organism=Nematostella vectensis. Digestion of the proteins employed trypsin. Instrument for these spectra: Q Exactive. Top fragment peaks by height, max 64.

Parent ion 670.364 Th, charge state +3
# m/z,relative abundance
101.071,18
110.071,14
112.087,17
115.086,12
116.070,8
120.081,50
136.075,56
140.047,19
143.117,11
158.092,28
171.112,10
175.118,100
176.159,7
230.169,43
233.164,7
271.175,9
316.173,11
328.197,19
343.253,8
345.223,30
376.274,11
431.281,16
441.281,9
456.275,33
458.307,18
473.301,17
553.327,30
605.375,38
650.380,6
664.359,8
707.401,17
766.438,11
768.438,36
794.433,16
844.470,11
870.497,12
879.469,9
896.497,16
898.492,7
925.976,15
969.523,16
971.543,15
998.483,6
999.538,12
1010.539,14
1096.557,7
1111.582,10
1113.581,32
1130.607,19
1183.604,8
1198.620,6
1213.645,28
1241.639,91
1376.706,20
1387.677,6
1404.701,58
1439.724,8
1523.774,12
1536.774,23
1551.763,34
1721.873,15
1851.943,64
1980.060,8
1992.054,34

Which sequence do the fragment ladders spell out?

Since the precursor at m/z 670.364 has charge 3+, its neutral mass is 2008.070 Da.

We read the y series from the C-terminus, starting from water plus a proton (19.018):
y1 175.118: +156.100 = R
y3 345.223: +170.105 = a gap that could be A + V, or G + L/I
y4 458.307: +113.084 = L/I
y5 605.375: +147.068 = F
y6 768.438: +163.063 = Y
y7 896.497: +128.059 = Q
y8 1010.539: +114.042 = N
y9 1111.582: +101.043 = T
y10 1198.620: +87.038 = S
y 1439.724: +241.104 = unidentified residues
y 1536.774: +97.050 = P
Difference between MH+ and the last y ion: 472.30 = a gap that could be R + S, after taking off the terminal +229.16

b fragments, read from the N-terminus, starting with one proton (1.007):
b2 473.301: +472.294 = a gap that could be R + S, after taking off the terminal +229.16
b 898.492: +425.191 = unidentified residues
b 999.538: +101.046 = T
b 1113.581: +114.043 = N
b 1241.639: +128.058 = Q
b 1404.701: +163.062 = Y
b 1551.763: +147.062 = F
b 1721.873: +170.110 = a gap that could be A + V, or G + L/I
From the last b ion up to MH+ less water: 269.19 = a gap that could be L/I + R

Given the precursor mass, the b ion at 1721.873 and the y ion at 345.223 break bonds that are 57.01 apart: G
Given the precursor mass, the b ion at 1721.873 and the y ion at 175.118 break bonds that are 113.09 apart: L/I

Partial sequence: [472.294 Da]P[241.104 Da]STNQYFLGLR. Any L could be I.

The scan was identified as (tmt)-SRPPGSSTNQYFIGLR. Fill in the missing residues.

472.294: (tmt)-SR, 472.296 by calculation
241.104: PGS, 241.106 by calculation
Its calculated mass is 2008.069 Da, and the precursor gives 2008.070.

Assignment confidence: confident, 99%
Annotated peaks: 101.071 immonium Q, 112.087 immonium R-NH3, 120.081 immonium F, 136.075 immonium Y, 143.117 int. IG-CO, 158.092 y1-NH3+, 171.112 int. IG, 175.118 y1+, 230.169 tag ion, 271.175 y2-NH3+, 328.197 y3-NH3+, 345.223 y3+, 441.281 y4-NH3+, 456.275 b2-NH3+, 458.307 y4+, 473.301 b2+, 553.327 b3-NH3+, 605.375 y5+, 650.380 b4-NH3+, 664.359 prec-H2O+++, 707.401 b5-NH3+, 768.438 y6+, 794.433 b6-NH3+, 870.497 a7+, 879.469 y7-NH3+, 896.497 y7+, 898.492 b7+, 971.543 a8+, 999.538 b8+, 1010.539 y8+, 1096.557 b9-NH3+, 1111.582 y9+, 1113.581 b9+, 1198.620 y10+, 1213.645 a10+, 1241.639 b10+, 1376.706 a11+, 1387.677 b11-NH3+, 1404.701 b11+, 1439.724 y13+, 1523.774 a12+, 1536.774 y14+, 1551.763 b12+, 1721.873 b14+